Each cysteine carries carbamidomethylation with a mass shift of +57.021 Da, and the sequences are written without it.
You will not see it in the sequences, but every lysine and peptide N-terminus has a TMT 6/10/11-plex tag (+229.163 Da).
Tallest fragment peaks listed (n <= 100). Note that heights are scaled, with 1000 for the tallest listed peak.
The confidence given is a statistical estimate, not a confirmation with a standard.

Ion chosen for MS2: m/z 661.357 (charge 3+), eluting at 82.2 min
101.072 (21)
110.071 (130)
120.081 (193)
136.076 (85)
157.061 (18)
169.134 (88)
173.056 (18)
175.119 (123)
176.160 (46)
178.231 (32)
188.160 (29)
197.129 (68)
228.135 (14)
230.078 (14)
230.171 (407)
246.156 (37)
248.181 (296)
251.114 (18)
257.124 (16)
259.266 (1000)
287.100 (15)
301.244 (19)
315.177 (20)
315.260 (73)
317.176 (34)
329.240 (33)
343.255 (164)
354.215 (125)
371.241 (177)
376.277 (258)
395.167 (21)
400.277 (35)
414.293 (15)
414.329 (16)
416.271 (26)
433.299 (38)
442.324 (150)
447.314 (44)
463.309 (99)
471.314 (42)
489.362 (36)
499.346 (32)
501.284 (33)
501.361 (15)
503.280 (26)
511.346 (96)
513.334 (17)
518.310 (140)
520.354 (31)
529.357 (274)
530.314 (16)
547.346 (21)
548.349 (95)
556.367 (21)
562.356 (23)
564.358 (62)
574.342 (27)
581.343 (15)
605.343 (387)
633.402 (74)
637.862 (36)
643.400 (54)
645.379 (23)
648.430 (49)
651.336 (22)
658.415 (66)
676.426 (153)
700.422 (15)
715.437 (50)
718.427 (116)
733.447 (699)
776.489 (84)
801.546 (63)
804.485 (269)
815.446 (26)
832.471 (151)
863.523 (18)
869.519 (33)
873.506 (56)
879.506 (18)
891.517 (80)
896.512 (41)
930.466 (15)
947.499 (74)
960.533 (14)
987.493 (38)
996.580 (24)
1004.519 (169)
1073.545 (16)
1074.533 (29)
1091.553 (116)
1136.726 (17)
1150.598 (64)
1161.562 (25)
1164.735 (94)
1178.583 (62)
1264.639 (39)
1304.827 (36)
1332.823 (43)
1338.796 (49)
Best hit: IVSFGASSGDNLSFPVR [99%]
Molecular formula: C86[13C]4H141N22[15N]O27; Theoretical neutral mass: 1981.0472 Da; Protein: Uncharacterized zinc-type alcohol dehydrogenase-like protein YogA (yogA, O35017); Residues: 247-263; Protein's organism: Bacillus subtilis; Measured neutral mass: 1981.049 Da; Order not fixed by the main ion series: P15-V16
Fragment assignments:
ion	m/z
imm(F)	120.081
int PV-CO	169.134
int GD	173.056
y1	175.119
int PV	197.129
int NL	228.135
int DN	230.078
intact tag	230.171
int GDN	287.100
a1	315.260
b1	343.255
y3-NH3	354.215
y3	371.241
a2	414.329
b2	442.324
y4-NH3	501.284
a3	501.361
b3-H2O	511.346
y4	518.310
b3	529.357
y5	605.343
a4	648.430
b4-H2O	658.415
b4	676.426
y6-H2O	700.422
b5-H2O	715.437
y6	718.427
b5	733.447
a6	776.489
b6	804.485
y7-NH3	815.446
y7	832.471
a7	863.523
b7-H2O	873.506
b7	891.517
y8-NH3	930.466
y8	947.499
b8-H2O	960.533
y9-NH3	987.493
y9	1004.519
y10-H2O	1073.545
y10-NH3	1074.533
y10	1091.553
b10	1150.598
y11-NH3	1161.562
y11	1178.583
b11	1264.639

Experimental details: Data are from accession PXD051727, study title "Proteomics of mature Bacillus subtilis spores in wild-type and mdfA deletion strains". Species: Bacillus subtilis PY79. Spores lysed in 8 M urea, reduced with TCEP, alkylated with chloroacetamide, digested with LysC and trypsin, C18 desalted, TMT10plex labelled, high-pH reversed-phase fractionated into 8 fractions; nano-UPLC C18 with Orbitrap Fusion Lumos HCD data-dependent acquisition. Sample conditions: strain: PY79; material: mature spores; extract: high pH reversed-phase peptide fraction; fraction: 7. Digestion enzyme: trypsin.